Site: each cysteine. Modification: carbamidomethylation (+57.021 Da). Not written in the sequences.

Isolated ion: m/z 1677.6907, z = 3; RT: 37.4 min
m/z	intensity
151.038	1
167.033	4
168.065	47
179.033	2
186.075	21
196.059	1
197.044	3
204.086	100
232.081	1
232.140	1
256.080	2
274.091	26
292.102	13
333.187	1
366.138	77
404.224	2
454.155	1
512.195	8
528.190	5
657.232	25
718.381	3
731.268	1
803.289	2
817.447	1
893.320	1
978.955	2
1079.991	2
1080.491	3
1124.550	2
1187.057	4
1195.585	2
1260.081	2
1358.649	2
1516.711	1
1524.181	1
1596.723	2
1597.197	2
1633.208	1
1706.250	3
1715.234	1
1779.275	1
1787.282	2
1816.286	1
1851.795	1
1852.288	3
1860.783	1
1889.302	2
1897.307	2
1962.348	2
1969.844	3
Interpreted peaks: nothing assigned
Putative peptide: none found
Observed mass: 5030.050 Da

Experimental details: Protein cleavage by trypsin. Dissociation method: HCD.